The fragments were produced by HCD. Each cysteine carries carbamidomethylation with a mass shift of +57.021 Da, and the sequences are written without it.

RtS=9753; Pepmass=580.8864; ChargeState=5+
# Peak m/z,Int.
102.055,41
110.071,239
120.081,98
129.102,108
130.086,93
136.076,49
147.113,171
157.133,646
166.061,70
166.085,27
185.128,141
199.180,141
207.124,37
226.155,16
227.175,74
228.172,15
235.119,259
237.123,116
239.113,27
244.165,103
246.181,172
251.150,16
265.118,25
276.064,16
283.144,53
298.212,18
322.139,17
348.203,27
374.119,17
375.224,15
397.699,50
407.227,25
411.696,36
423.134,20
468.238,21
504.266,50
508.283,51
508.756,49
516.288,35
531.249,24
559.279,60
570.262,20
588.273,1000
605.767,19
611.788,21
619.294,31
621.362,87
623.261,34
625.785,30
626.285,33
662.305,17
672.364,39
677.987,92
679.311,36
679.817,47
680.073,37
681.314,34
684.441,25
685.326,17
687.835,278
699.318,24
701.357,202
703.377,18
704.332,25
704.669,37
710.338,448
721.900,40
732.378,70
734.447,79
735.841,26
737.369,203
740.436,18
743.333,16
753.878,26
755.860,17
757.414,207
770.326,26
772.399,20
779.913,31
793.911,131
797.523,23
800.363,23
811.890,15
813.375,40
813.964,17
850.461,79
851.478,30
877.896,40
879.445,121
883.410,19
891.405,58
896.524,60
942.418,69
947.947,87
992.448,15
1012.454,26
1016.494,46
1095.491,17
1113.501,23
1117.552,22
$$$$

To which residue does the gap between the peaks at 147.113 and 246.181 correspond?
The observed gap, 99.068, agrees with the residue mass of valine (V), 99.068.

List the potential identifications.
ALGSARTDPHLCDFLETHFLDEEVK (confident, 99%)

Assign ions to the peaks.
102.055 immonium E; 110.071 immonium H; 120.081 immonium F; 129.102 y1-H2O; 130.086 y1-NH3; 147.113 y1; 157.133 a2; 185.128 b2; 228.172 y2-H2O; 246.181 y2; 348.203 int(PHL); 374.119 int(DEE); 375.224 y3; 423.134 int(CDF); 504.266 y4; 508.756 y8++; 559.279 y9++; 619.294 y5; 623.261 int(PHLCD); 677.987 y16+++; 710.338 y17+++; 732.378 y6; 753.878 y12++; 770.326 int(PHLCDF); 772.399 b8; 879.445 y7; 891.405 y14++; 947.947 y15++; 1117.552 y9

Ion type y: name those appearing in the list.
y1, y2, y3, y4, y5, y6, y7, y8, y9, y12, y14, y15, y16 and y17.

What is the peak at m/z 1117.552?
Ion y9 is the peak at m/z 1117.552: the last 9 residues (THFLDEEVK), charge 1+.

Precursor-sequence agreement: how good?
The m/z calculates to 580.8835, so the error is +5.0 ppm.